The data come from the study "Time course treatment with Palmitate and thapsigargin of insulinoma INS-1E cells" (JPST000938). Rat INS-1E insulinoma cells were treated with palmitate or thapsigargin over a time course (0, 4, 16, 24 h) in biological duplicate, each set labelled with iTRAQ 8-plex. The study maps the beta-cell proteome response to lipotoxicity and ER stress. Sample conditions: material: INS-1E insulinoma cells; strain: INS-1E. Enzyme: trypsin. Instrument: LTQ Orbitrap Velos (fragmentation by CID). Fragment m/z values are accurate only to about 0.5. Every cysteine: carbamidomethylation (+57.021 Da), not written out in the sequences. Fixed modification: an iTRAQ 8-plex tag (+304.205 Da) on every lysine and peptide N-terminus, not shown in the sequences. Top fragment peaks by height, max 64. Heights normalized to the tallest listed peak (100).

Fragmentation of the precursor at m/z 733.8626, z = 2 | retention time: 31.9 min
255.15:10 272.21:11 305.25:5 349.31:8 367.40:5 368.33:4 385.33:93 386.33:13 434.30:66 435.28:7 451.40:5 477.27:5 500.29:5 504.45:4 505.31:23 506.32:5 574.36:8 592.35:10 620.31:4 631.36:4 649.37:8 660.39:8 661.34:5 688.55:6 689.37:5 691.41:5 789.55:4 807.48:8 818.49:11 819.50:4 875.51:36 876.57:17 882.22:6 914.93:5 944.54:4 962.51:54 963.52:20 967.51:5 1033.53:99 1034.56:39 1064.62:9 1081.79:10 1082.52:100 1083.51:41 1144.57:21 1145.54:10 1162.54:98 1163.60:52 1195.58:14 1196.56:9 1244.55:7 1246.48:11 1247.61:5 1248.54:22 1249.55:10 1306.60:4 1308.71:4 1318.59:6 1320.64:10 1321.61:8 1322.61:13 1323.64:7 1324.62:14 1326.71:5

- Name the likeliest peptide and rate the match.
  EASGSACDLPR
Probability correct: 99%

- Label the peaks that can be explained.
  272.21: y2
385.33: y3
500.29: y4
660.39: y5
818.49: y7
875.51: y8
962.51: y9
1033.53: y10
434.30: b1
505.31: b2
592.35: b3
649.37: b4
807.48: b6
967.51: b7
1082.52: b8
1195.58: b9
255.15: y2-NH3
944.54: y9-H2O
574.36: b3-H2O
631.36: b4-H2O
789.55: b6-H2O
1064.62: b8-H2O
477.27: a2
386.33: y3 13C
435.28: b1 13C
506.32: b2 13C
819.50: y7 13C
876.57: y8 13C
963.52: y9 13C
1034.56: y10 13C
1083.51: b8 13C
1196.56: b9 13C